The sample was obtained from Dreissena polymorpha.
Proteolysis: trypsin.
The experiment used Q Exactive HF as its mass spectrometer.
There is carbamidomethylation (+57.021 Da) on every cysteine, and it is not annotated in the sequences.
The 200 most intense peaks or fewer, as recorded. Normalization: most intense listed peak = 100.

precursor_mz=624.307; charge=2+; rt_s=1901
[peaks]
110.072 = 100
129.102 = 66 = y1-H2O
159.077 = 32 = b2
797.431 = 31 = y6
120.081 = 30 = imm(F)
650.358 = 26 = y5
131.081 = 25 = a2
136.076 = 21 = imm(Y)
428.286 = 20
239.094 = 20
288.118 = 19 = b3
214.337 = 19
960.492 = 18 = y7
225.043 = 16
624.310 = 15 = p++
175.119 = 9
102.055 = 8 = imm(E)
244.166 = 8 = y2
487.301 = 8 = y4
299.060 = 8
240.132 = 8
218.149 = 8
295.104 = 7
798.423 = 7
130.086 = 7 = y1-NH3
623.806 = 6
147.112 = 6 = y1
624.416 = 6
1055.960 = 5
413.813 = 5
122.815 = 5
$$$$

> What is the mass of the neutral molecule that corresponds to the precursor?
(m/z − 1.00728) × 2 = 1246.599 Da.

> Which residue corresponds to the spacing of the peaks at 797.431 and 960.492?
The spacing comes out at 163.061. That corresponds to tyrosine (Y), residue mass 163.063.

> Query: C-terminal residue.
K, lysine.

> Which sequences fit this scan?
SAEYFYSRPK
How sure: confident
Also possible: none

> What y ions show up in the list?
y1, y2, y4, y5, y6 and y7.

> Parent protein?
pyridoxal 5'-phosphate synthase (DPMN_062771, A0A9D4CA14), residues 156 to 165.

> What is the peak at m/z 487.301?
Identity of m/z 487.301: y4 - the last 4 residues (SRPK), charge 1+.